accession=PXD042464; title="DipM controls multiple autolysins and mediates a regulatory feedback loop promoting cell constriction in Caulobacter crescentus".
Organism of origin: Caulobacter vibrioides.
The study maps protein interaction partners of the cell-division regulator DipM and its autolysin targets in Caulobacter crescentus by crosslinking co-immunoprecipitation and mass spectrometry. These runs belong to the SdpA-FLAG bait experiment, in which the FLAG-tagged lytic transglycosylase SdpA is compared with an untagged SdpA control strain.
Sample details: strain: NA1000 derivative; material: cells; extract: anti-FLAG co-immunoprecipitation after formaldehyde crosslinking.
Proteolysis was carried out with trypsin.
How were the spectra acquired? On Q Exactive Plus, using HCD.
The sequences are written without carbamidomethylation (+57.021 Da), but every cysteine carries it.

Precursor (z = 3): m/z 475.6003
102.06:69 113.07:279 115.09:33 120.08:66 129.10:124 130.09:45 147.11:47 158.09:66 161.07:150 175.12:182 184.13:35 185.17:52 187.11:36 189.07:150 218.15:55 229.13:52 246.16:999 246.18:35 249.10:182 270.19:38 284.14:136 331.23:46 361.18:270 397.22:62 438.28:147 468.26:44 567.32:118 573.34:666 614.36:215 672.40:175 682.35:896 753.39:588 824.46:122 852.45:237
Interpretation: RLPAEDAVVLDAR [firm]
Modified residues: none | Molecular formula: C61H105N19O20 | Error: +0.5 ppm | Share of listed intensity explained: 73% | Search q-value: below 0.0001 | Protein match: Cobyric acid synthase (cobQ, A0A0H3C8A6) | Organism: Caulobacter vibrioides | Measured neutral mass: 1423.779 Da
Marked peaks:
102.06  immonium E
158.09  y1-NH3+
175.12  y1+
184.13  b3++
229.13  y2-NH3+
246.16  y2+
270.19  b2+
361.18  y3+
438.28  b4+
567.32  b5+
573.34  y5+
672.40  y6+
682.35  b6+
753.39  b7+
824.46  a8+
852.45  b8+